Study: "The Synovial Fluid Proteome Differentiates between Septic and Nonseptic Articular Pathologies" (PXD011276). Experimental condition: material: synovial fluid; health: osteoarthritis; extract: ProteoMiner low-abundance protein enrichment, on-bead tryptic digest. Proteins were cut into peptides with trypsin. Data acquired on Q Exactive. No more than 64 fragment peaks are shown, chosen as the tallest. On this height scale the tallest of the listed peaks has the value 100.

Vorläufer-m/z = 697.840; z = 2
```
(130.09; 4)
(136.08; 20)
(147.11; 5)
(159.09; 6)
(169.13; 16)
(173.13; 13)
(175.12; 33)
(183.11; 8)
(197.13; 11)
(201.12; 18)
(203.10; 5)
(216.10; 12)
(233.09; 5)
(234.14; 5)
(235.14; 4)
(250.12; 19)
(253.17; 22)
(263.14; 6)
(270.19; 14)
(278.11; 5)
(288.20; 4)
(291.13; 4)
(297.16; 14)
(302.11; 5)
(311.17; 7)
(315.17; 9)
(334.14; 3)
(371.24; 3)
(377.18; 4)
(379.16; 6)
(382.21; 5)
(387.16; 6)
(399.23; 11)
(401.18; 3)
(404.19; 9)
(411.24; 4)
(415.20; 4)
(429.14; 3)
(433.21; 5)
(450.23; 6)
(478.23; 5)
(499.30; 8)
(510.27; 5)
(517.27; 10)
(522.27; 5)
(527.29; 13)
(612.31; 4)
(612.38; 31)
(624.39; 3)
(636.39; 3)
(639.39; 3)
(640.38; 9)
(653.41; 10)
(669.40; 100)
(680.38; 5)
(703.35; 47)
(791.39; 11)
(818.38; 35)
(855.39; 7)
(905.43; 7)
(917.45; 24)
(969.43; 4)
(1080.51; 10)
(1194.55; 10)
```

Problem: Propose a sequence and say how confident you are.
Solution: VTNYVDWINDR
Posterior probability: 0.99

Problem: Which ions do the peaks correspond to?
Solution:
m/z 703.35: y5
m/z 818.38: y6
m/z 175.12: y1
m/z 917.45: y7
m/z 136.08: imm. Y
m/z 201.12: b2
m/z 297.16: b3-H2O
m/z 173.13: a2
m/z 1080.51: y8
m/z 1194.55: y9
m/z 517.27: y4
m/z 404.19: y3
m/z 315.17: b3
m/z 183.11: b2-H2O
m/z 379.16: internal TNY
m/z 450.23: a4
m/z 387.16: y3-NH3
m/z 159.09: imm. W
m/z 478.23: b4
m/z 415.20: internal DWI
m/z 377.18: internal NYV
m/z 401.18: y6-NH3++

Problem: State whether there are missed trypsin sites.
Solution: The peptide contains none.

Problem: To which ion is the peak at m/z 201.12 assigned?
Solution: m/z 201.12 is identified as b2, representing the first 2 residues (VT), charge 1+.

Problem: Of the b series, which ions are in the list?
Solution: b2, b3 and b4.

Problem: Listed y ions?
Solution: y1, y3, y4, y5, y6, y7, y8 and y9.